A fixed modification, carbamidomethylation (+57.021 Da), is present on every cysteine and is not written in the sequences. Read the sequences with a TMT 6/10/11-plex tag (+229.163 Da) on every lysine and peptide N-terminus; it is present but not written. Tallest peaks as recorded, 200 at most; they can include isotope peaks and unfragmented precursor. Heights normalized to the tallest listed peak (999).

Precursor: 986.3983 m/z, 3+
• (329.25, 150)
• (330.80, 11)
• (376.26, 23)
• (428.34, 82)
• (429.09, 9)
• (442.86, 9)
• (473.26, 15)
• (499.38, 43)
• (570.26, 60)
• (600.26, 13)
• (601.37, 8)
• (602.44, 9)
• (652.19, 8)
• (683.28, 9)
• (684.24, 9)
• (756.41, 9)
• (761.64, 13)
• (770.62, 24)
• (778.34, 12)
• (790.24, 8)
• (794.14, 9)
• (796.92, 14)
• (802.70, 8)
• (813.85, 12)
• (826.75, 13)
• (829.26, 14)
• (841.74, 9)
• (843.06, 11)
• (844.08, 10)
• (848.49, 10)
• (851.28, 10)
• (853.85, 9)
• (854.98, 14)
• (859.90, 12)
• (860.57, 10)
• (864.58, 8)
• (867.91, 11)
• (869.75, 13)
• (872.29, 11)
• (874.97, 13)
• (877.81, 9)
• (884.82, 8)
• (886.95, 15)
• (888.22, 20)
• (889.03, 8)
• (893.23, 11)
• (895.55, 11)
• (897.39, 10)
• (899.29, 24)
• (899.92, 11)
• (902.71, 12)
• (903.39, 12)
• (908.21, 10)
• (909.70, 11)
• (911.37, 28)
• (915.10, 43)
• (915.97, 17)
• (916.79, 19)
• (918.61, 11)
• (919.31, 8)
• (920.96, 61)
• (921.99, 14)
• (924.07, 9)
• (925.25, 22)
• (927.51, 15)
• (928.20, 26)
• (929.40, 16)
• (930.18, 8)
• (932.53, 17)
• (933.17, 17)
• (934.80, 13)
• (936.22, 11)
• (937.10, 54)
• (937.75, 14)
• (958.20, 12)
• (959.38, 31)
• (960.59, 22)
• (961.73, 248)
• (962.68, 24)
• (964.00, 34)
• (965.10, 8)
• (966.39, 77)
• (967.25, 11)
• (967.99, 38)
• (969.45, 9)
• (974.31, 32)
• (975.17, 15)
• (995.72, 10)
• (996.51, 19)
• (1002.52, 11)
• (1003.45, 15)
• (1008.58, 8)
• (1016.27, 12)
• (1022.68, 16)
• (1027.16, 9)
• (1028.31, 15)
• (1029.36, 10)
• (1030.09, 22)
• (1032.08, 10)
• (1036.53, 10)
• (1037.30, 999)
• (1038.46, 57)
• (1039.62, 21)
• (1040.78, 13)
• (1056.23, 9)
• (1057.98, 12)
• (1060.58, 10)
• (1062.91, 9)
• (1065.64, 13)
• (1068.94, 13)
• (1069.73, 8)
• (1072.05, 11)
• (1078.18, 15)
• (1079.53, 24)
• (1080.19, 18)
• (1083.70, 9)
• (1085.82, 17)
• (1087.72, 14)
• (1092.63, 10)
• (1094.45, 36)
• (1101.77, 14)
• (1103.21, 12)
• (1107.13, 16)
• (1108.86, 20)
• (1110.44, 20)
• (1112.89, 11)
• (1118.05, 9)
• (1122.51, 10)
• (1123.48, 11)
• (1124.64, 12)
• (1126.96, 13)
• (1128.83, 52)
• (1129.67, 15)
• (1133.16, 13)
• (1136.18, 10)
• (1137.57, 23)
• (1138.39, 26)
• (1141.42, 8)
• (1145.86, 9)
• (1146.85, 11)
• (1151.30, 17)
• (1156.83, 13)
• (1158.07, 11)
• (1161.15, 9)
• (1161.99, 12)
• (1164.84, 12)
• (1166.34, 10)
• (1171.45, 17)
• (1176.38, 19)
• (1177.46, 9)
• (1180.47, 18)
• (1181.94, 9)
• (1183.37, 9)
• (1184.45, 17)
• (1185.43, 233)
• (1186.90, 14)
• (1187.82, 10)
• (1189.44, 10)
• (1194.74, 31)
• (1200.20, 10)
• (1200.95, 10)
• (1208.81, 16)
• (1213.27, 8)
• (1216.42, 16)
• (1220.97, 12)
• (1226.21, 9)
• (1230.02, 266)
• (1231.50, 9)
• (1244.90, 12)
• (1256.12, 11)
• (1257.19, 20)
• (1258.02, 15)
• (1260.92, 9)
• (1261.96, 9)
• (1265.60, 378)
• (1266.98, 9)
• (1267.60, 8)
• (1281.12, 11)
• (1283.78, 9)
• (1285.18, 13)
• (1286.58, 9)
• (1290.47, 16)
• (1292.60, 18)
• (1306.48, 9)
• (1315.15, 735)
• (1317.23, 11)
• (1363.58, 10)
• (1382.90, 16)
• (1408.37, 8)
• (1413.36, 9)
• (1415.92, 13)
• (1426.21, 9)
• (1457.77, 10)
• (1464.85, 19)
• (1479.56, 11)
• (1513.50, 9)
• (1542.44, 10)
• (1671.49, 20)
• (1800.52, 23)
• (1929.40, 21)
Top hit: IMEET[+79.9663]S[+79.9663]GM[+15.9949]EEEEEEESIAAVPGR
Certainty: 65%
Not ruled out: IM[+15.9949]EET[+79.9663]S[+79.9663]GMEEEEEEESIAAVPGR - 35%
Positional isomers that this scan does not fully resolve.
Source protein: Bromodomain adjacent to zinc finger domain protein 2A (BAZ2A, Q9UIF9); Organism: Homo sapiens
Fragment annotation for the first candidate: b(20)^2+ 1315.15, b(19)^2+ 1265.60, b(18)^2+ 1230.02, b(17)-H2O^2+ 1185.43, y(3) 329.25, y(4) 428.34, y(5) 499.38, b(15)^2+ 1094.45, y(18)-H3PO4^2+ 974.31, b(17)^2+ 1194.74, y(16)^2+ 911.37, y(8) 770.62, b(7) 1137.57, b(12) 1800.52, b(14)^2+ 1030.09

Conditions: Sample origin: Homo sapiens. Proteolysis: trypsin. Tandem mass spectra were obtained on Orbitrap Fusion Lumos by means of CID fragmentation. The fragment scans are low resolution (about ±0.5 m/z).